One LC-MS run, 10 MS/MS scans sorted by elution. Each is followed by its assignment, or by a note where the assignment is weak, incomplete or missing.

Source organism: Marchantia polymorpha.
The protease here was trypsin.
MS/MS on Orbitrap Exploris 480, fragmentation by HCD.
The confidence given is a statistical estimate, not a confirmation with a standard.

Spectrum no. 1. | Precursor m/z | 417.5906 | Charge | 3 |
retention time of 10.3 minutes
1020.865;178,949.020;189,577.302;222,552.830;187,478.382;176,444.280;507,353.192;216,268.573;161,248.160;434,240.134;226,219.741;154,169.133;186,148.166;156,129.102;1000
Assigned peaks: 248.160 y2 | 444.280 y4 | 353.192 b3 | 552.830 b10++ | 129.102 y1-H2O
Suggested sequence: KHSVVQKPVTK (highly likely)
Protein: Putative rRNA methyltransferase (AXG93_1774s1070, A0A176W1Q6)
Position in protein: 704-714
Measured neutral mass: 1249.750 Da

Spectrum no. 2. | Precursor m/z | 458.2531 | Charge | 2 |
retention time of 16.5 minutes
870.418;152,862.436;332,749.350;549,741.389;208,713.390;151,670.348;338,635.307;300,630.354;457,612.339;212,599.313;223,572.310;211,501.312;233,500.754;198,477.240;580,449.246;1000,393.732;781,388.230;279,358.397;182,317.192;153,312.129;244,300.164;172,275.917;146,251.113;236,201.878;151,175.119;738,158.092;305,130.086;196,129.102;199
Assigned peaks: 175.119 y1 | 317.192 y3 | 388.230 y4 | 501.312 y5 | 630.354 y6 | 393.732 y7++ | 599.313 b5 | 300.164 b5++ | 670.348 b6 | 741.389 b7 | 158.092 y1-NH3 | 612.339 y6-H2O | 713.390 a7 | 449.246 precursor-H2O++
Suggested sequence: ERELAAAR (almost certain)
Protein: Uncharacterized protein (AXG93_2415s1240, A0A176VWL9)
Position in protein: 14-21
Measured neutral mass: 914.492 Da
Likely interfering peptide: TPSSHINSASSQR (3+), giving 477.240 y4 | 635.307 y6 | 749.350 y7 | 862.436 y8

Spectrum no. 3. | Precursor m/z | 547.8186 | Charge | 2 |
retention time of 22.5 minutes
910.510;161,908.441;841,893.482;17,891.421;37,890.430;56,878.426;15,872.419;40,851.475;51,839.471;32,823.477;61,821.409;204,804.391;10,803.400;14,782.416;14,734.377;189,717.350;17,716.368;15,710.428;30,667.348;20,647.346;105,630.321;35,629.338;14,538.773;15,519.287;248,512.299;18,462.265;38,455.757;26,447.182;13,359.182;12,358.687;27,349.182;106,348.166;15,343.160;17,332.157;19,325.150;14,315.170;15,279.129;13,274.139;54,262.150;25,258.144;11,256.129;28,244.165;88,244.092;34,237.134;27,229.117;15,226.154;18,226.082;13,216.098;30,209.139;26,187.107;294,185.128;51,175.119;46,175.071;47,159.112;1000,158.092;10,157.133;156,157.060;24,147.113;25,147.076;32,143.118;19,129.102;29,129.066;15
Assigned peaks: 147.113 y1 | 244.165 y2 | 710.428 y6 | 839.471 y7 | 910.510 y8 | 455.757 y8++ | 512.299 y9++ | 185.128 b2 | 851.475 b8 | 129.102 y1-H2O | 226.154 y2-H2O | 893.482 y8-NH3 | 157.133 a2 | 823.477 a8
Suggested sequence: AIAENRPVPK (highly likely)
Protein: Glycosyltransferase (AXG93_2415s1120, A0A176VVU5)
Position in protein: 239-248
Measured neutral mass: 1093.623 Da
Likely interfering peptide: SVSSSQGISSR (2+), giving 175.119 y1 | 187.107 b2 | 262.150 y2 | 274.139 b3 | 349.182 y3 | 462.265 y4 | 519.287 y5 | 647.346 y6 | 734.377 y7 | 821.409 y8 | 908.441 y9

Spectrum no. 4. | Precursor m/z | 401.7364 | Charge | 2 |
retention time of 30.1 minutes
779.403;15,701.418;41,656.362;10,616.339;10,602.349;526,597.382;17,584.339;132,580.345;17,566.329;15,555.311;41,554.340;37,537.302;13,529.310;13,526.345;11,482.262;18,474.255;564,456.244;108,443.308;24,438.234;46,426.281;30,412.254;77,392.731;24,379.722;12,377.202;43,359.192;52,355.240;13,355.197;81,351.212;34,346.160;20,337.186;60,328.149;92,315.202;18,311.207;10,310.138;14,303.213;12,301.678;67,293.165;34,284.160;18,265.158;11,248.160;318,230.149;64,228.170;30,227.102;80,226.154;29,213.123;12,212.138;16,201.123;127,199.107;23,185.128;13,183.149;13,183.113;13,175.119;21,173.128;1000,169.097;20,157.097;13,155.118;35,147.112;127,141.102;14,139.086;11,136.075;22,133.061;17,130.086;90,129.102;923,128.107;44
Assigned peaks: -
Suggested sequence: unknown
Measured neutral mass: 801.458 Da

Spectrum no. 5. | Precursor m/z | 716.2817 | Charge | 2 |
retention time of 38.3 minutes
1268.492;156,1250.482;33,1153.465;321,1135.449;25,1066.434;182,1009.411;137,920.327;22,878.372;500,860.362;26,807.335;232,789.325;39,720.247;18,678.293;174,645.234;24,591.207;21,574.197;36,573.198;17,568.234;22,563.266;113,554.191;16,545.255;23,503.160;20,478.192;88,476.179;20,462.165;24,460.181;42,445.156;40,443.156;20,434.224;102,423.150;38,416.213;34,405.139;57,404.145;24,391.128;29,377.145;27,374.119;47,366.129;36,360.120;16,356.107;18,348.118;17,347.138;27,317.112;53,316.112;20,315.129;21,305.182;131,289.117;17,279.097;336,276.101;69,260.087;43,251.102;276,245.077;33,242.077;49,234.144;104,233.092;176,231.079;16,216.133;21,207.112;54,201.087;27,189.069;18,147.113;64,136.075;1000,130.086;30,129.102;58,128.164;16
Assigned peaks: 147.113 y1 | 234.144 y2 | 305.182 y3 | 434.224 y4 | 563.266 y5 | 678.293 y6 | 807.335 y7 | 878.372 y8 | 1009.411 y9 | 1066.434 y10 | 1153.465 y11 | 1268.492 y12 | 279.097 b2 | 366.129 b3 | 423.150 b4 | 554.191 b5 | 129.102 y1-H2O | 130.086 y1-NH3 | 216.133 y2-H2O | 416.213 y4-H2O | 545.255 y5-H2O | 789.325 y7-H2O | 860.362 y8-H2O | 1135.449 y11-H2O | 568.234 y11-H2O++ | 1250.482 y12-H2O | 348.118 b3-H2O | 405.139 b4-H2O | 251.102 a2 | 189.069 int. GM | 201.087 int. AE | 242.077 int. DSG-H2O | 245.077 int. ED | 260.087 int. DSG | 276.101 int. SGM | 316.112 int. AED | 347.138 int. SGMA | 356.107 int. EDE-H2O | 374.119 int. EDE | 391.128 int. DSGM | 445.156 int. AEDE | 503.160 int. EDEE | 136.075 imm(Y)
Suggested sequence: YDSGMAEDEEASK (almost certain)
Measured neutral mass: 1430.549 Da

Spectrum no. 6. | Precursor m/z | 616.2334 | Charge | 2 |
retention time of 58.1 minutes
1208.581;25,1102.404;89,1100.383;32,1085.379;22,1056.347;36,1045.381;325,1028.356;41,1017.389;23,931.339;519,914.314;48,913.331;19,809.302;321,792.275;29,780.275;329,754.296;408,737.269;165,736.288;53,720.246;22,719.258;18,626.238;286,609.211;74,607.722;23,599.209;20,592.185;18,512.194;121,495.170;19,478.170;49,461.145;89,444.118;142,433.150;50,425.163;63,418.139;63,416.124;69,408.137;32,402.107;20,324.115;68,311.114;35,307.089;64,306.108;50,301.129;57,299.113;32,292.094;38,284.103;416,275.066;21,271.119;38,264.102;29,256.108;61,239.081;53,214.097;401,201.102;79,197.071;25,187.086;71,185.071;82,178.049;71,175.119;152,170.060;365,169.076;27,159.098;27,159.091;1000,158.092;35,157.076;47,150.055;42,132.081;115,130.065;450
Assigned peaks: -
Suggested sequence: unidentified
Measured neutral mass: 1230.452 Da

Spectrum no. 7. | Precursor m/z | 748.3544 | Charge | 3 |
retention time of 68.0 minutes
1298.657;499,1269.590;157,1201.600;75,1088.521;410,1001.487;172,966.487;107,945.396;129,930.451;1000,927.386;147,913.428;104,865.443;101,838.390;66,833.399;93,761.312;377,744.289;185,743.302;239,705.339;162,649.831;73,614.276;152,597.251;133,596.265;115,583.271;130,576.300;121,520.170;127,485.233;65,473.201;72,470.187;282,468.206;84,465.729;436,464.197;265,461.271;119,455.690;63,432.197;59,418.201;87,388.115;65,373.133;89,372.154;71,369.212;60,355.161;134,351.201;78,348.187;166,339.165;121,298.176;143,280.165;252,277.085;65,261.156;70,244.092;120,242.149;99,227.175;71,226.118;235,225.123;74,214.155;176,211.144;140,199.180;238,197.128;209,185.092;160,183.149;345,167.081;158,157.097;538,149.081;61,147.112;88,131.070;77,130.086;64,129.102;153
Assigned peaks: 147.112 y1 | 261.156 y2 | 348.187 y3 | 461.271 y4 | 576.300 y5 | 705.339 y6 | 833.399 y7 | 930.451 y8 | 465.729 y8++ | 1001.487 y9 | 1088.521 y10 | 1201.600 y11 | 1298.657 y12 | 649.831 y12++ | 242.149 b2 | 485.233 b4 | 614.276 b5 | 761.312 b6 | 945.396 b8 | 129.102 y1-H2O | 130.086 y1-NH3 | 913.428 y8-NH3 | 225.123 b2-NH3 | 339.165 b3-NH3 | 468.206 b4-NH3 | 596.265 b5-H2O | 597.251 b5-NH3 | 743.302 b6-H2O | 744.289 b6-NH3 | 927.386 b8-H2O | 214.155 a2 | 157.097 int. PS-CO | 167.081 int. PS-H2O | 183.149 int. PL-CO | 185.092 int. PS | 211.144 int. PL | 226.118 int. PQ | 244.092 int. NE | 277.085 int. EM[Oxidation] | 280.165 int. SPL-H2O | 298.176 int. SPL | 355.161 int. PQE | 369.212 int. PLSA | 373.133 int. NEE | 470.187 int. PQED | 520.170 int. NEEM[Oxidation] | 583.271 int. PQEDI
Suggested sequence: QLNEEM[Oxidation]PSPLSAPQEDISNK (almost certain)
Protein: Uncharacterized protein (AXG93_773s1860, A0A176WCI0)
Position in protein: 332-351
Measured neutral mass: 2242.041 Da

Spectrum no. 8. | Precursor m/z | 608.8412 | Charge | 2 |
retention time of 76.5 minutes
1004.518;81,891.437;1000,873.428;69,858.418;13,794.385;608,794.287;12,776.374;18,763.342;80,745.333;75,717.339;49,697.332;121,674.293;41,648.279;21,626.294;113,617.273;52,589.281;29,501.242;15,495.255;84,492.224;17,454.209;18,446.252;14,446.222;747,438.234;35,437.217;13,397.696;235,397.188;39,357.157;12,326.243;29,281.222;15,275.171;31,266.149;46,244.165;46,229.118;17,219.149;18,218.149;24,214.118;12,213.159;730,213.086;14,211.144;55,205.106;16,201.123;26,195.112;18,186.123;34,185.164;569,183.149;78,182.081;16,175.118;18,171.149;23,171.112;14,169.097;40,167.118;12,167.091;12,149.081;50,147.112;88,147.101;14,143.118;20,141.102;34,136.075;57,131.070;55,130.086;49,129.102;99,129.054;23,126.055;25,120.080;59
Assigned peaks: 147.112 y1 | 218.149 y2 | 275.171 y3 | 438.234 y4 | 495.255 y5 | 626.294 y6 | 697.332 y7 | 794.385 y8 | 397.696 y8++ | 891.437 y9 | 446.222 y9++ | 1004.518 y10 | 213.159 b2 | 326.243 b3 | 129.102 y1-H2O | 130.086 y1-NH3 | 201.123 y2-NH3 | 185.164 a2 | 141.102 int. PA-CO | 167.118 int. PP-CO | 169.097 int. PA | 183.149 int. IP-CO | 195.112 int. PP | 211.144 int. IP | 266.149 int. PPA | 357.157 int. PAMG | 397.188 int. PPAM | 454.209 int. PPAMG | 617.273 int. PPAMGY | 136.075 imm(Y)
Suggested sequence: LVIPPAMGYGAK (almost certain)
Measured neutral mass: 1215.668 Da

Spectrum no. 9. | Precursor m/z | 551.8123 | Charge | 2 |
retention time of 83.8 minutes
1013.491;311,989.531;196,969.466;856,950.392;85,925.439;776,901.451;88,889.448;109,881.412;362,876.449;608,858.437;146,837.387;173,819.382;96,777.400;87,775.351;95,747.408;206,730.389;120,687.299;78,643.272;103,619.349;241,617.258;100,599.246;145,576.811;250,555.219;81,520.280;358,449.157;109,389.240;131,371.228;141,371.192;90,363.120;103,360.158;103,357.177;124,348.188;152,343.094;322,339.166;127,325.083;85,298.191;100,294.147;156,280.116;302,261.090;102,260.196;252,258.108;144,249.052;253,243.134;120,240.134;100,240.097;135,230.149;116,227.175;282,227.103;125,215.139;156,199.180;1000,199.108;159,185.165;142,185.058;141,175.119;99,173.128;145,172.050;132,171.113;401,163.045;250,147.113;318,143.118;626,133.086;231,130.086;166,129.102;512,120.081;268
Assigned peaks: 147.113 y1 | 260.196 y2 | 389.240 y3 | 520.280 y4 | 619.349 y5 | 747.408 y6 | 876.449 y7 | 989.531 y8 | 227.175 b2 | 129.102 y1-H2O | 130.086 y1-NH3 | 371.228 y3-H2O | 858.437 y7-H2O | 199.180 a2 | 339.166 int. EQV-H2O | 357.177 int. EQV | 360.158 int. VME | 371.192 int. LEQ
Suggested sequence: LLEQVMELK (almost certain)
Protein: Uncharacterized protein (Mp_5g17770, A0AAF6BJG4)
Position in protein: 7-15
Measured neutral mass: 1101.610 Da

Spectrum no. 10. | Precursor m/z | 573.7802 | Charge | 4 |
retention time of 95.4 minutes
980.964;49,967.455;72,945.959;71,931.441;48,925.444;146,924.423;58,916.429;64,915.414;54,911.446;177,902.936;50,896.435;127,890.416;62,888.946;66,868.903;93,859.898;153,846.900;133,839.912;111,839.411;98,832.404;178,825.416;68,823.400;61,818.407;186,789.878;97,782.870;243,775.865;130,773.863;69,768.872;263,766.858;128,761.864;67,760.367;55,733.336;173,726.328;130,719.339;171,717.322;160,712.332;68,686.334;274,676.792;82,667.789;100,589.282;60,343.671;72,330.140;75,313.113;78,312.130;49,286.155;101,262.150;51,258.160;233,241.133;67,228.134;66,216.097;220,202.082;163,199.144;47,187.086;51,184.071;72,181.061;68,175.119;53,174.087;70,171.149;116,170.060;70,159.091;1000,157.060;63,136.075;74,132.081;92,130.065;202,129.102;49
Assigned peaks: -
Suggested sequence: no reliable match
Measured neutral mass: 2291.092 Da